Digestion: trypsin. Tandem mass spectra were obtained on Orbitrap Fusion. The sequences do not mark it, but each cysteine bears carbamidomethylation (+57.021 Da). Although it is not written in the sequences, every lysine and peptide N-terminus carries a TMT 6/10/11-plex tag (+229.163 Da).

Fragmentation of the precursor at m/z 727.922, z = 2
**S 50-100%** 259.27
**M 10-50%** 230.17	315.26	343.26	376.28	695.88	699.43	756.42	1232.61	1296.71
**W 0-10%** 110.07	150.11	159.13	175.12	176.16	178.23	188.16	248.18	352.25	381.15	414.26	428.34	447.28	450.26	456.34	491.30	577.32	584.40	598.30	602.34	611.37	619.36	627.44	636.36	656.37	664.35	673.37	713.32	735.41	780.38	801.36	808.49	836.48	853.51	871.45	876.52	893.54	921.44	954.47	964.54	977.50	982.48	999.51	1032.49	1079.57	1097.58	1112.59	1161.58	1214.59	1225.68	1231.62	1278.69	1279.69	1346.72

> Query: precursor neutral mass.
The neutral mass is 1453.829 Da, from (m/z − 1.00728) × 2.

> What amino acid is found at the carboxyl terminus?
It is lysine (K).

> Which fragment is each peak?
imm(H) = 110.07, tag ion = 230.17, a1 = 315.26, b1 = 343.26, y1 = 376.28, QDH internal = 381.15, a2 = 428.34, b2 = 456.34, y2 = 491.30, b3 = 584.40, y3-NH3 = 602.34, y3 = 619.36, b4 = 699.43, y4 = 756.42, a5 = 808.49, b5 = 836.48, y5 = 871.45, b6 = 964.54, y6-NH3 = 982.48, y6 = 999.51, b7 = 1079.57, y7 = 1112.59

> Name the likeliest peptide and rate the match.
IIQDHQDK
Confidence: confident, 99%
Close rivals: none

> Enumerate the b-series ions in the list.
b1, b2, b3, b4, b5, b6 and b7.

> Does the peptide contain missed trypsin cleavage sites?
It has none.

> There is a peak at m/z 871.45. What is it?
Ion: y5. m/z: 871.45. Corresponds to the last 5 residues (DHQDK), charge 1+.